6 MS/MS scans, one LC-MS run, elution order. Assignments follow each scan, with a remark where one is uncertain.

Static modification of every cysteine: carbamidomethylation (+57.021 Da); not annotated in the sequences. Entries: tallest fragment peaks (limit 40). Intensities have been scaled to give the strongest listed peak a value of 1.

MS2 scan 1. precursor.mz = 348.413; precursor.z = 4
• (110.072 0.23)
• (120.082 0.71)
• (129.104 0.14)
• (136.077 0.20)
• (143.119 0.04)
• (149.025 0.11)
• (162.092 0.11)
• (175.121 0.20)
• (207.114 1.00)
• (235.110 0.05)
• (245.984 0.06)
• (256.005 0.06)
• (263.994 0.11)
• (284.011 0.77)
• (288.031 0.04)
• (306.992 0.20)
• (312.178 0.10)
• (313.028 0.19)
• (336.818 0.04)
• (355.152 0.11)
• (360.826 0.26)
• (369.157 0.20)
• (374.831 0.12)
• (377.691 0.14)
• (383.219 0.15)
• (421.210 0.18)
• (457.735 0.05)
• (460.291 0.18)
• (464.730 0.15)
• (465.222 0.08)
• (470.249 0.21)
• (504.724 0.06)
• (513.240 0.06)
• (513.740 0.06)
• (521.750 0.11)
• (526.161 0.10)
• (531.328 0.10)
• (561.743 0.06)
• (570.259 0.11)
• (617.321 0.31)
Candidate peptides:
1. SFNNSSHFSAHR (99%)
Observed mass: 1389.623 Da
Peak identities: H immonium (110.072); F immonium (120.082); y1 (175.121); a2 (207.114); b2 (235.110); y2 (312.178); y6²⁺ (377.691); y3 (383.219); y7²⁺ (421.210); y8²⁺ (464.730); y4 (470.249); b9²⁺ (504.724); y9-NH3²⁺ (513.240); y9-NH3²⁺ isotope (513.740); y9²⁺ (521.750); y10-NH3²⁺ (570.259); y5 (617.321)

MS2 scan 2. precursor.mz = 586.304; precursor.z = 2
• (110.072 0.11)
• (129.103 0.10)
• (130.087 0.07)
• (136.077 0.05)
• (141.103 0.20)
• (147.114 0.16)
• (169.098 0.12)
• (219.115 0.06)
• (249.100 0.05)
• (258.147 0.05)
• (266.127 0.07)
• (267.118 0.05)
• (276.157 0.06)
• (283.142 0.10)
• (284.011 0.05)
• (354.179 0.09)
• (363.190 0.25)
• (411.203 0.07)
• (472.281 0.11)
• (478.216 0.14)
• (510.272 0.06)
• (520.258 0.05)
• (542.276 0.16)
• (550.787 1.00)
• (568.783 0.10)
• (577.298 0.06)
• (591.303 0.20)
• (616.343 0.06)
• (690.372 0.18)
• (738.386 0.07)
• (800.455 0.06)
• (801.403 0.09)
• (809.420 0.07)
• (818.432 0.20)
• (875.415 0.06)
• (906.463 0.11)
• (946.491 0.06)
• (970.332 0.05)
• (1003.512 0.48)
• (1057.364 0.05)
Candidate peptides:
1. APGQQVLDSEK (99%)
Observed mass: 1170.593 Da
Peak identities: y1-H2O (129.103); y1-NH3 (130.087); a2 (141.103); y1 (147.114); b2 (169.098); y2-H2O (258.147); y2 (276.157); int PGQ (283.142); b4 (354.179); y3 (363.190); int PGQQ (411.203); y4 (478.216); int PGQQV (510.272); y10-NH3²⁺ (542.276); y10²⁺ (550.787); parent-H2O²⁺ (577.298); y5 (591.303); y6 (690.372); y7-NH3 (801.403); b8 (809.420); y7 (818.432); y8 (946.491); y9 (1003.512)

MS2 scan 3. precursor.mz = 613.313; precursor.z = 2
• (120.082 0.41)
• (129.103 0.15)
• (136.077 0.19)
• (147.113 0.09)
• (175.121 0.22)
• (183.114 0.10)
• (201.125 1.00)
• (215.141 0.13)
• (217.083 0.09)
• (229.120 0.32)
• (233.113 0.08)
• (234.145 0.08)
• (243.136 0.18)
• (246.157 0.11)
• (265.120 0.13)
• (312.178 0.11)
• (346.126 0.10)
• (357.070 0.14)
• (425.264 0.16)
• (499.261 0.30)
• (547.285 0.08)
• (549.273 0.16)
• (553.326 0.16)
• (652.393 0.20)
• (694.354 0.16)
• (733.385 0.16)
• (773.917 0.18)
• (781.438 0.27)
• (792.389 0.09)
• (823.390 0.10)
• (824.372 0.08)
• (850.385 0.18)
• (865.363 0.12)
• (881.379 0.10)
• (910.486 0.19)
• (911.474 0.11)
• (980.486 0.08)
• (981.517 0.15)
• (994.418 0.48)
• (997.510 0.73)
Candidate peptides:
1. DISEEVQLHR (99%)
Observed mass: 1224.611 Da
Peak identities: y1 (175.121); a2 (201.125); int SE (217.083); b2 (229.120); y2 (312.178); int SEE (346.126); y3 (425.264); y8²⁺ (499.261); y9-NH3²⁺ (547.285); y4 (553.326); y5 (652.393); y6 (781.438); y7 (910.486); y8-NH3 (980.486); y8 (997.510)

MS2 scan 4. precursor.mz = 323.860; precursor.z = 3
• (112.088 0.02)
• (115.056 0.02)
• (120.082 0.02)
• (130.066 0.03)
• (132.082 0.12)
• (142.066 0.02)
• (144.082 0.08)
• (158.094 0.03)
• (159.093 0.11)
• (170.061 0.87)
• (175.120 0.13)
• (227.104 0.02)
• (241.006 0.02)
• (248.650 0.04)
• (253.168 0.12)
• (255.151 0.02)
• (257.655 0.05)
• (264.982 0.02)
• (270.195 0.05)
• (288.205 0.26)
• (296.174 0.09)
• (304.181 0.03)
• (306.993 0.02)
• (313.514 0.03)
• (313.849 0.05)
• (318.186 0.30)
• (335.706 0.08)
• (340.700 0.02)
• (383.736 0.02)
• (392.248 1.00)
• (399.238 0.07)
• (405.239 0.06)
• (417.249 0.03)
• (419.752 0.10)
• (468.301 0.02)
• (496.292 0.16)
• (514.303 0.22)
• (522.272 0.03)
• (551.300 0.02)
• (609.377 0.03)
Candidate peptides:
1. WLRPEIR (70%)
2. WLRPELR (30%)
The sequence fits with Ile and with Leu.
Observed mass: 968.558 Da
Peak identities for the leading candidate: R-NH3 immonium (112.088); y1-NH3 (158.094); W immonium (159.093); y1 (175.120); int PE (227.104); y4-H2O²⁺ (248.650); y4²⁺ (257.655); y2-H2O (270.195); y2 (288.205); parent-NH3³⁺ (318.186); y5²⁺ (335.706); y6-NH3²⁺ (383.736); y6²⁺ (392.248); y3-H2O (399.238); y3 (417.249); y4-H2O (496.292); y4 (514.303)

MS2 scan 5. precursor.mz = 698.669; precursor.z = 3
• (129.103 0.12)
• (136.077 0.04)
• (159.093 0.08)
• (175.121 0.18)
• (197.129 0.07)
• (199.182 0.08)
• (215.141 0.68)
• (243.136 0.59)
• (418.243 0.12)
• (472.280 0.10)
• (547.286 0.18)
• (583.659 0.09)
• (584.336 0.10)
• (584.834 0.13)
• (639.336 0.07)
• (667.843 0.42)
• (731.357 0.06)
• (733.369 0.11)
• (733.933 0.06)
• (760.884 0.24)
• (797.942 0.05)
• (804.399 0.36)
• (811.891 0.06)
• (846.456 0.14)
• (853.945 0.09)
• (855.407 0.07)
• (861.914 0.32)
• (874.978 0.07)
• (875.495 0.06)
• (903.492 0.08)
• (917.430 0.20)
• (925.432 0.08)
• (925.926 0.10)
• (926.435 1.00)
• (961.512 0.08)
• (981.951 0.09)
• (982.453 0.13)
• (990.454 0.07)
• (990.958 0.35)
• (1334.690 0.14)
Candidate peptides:
1. LEEDSWGSESKLWEKDR (99%)
Observed mass: 2092.985 Da
Peak identities: W immonium (159.093); y1 (175.121); a2 (215.141); b2 (243.136); y3 (418.243); y4 (547.286); y10²⁺ (639.336); y11²⁺ (667.843); y5 (733.369); y12²⁺ (760.884); y13²⁺ (804.399); y6 (846.456); y14²⁺ (861.914); y15-H2O²⁺ (917.430); y15²⁺ (926.435); y16-H2O²⁺ (981.951); y16-NH3²⁺ (982.453); y16²⁺ (990.958); y11 (1334.690)

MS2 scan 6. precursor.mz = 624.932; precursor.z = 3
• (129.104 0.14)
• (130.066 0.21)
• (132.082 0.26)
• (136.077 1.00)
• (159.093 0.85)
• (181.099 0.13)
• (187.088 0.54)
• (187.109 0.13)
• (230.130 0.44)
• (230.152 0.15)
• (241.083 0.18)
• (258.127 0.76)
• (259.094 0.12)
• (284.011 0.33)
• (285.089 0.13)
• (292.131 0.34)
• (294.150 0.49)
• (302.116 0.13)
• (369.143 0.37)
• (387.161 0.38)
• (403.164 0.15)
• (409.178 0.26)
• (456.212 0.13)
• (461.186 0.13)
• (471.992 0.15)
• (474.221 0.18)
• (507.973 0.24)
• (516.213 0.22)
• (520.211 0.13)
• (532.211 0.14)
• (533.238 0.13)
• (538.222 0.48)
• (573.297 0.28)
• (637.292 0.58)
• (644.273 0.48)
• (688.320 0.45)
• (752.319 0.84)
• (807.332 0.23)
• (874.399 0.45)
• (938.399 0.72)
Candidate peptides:
1. AWEEQYQWDVEDM(ox)K (99%)
Observed mass: 1871.774 Da
Peak identities: y1-H2O (129.104); Y immonium (136.077); W immonium (159.093); a2 (230.130); y2-CH4SO (230.152); int EE-H2O (241.083); b2 (258.127); int EE (259.094); int QY (292.131); y2 (294.150); int WD (302.116); y3 (409.178); y7-NH3²⁺ (461.186); y4-CH4SO (474.221); b4 (516.213); y4-H2O (520.211); y4 (538.222); y5 (637.292); b5 (644.273); y6-CH4SO (688.320); y6 (752.319); b6 (807.332); y7-CH4SO (874.399); y7 (938.399)

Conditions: Species of origin: Homo sapiens. The peptides result from digestion with trypsin. The method of fragmentation was HCD.